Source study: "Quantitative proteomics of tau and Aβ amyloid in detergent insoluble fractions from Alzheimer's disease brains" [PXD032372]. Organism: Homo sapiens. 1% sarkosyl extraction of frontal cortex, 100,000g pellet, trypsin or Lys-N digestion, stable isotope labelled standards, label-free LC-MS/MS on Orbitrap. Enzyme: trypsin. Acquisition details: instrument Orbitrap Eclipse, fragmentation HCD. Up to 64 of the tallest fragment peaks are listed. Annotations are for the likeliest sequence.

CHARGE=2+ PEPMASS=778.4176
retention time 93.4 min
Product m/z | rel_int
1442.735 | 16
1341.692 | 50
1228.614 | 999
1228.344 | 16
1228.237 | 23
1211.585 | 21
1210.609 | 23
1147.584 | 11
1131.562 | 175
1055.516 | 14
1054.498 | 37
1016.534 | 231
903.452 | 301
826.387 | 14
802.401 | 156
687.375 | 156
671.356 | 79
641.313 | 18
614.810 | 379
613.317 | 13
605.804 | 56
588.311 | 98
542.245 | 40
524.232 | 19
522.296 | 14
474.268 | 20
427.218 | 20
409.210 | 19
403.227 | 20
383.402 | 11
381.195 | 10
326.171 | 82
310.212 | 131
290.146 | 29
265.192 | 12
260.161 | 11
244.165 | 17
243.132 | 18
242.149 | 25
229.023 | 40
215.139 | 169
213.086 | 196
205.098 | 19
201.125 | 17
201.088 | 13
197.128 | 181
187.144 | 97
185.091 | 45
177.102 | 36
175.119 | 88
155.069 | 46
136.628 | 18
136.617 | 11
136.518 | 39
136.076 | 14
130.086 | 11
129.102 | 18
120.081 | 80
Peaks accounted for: 175.119 [y1 +R]; 290.146 [y2 +D]; 403.227 [y3 +I]; 474.268 [y4 +A]; 588.311 [y5 +N]; 687.375 [y6 +V]; 802.401 [y7 +D]; 903.452 [y8 +T]; 1016.534 [y9 +L]; 1131.562 [y10 +D]; 1228.614 [y11 +P]; 614.810 [y11^2]; 1341.692 [y12 +I]; 671.356 [y12^2]; 1442.735 [y13 +T]; 215.139 [b2 +IT]; 1210.609 [y11-H2O]; 1211.585 [y11-NH3]; 605.804 [y11-H2O^2]; 197.128 [b2-H2O]; 310.212 [b3-H2O]; 522.296 [b5-H2O]; 187.144 [a2]; 185.091 [internal PD-CO]; 213.086 [internal PD]; 326.171 [internal IPD]; 427.218 [internal TIPD]; 542.245 [internal PDLTD]; 641.313 [internal PDLTDV]
Best match: ITIPDLTDVNAIDR, confident, 99%
PTMs: none | Chemical formula: C67H114N18O24 | Mass error: -3.0 ppm | Explained intensity: 86% | From protein: Gamma-aminobutyric acid receptor subunit beta-2 (GABRB2, P47870) | Precursor neutral mass: 1554.821 Da | Order taken from the database: none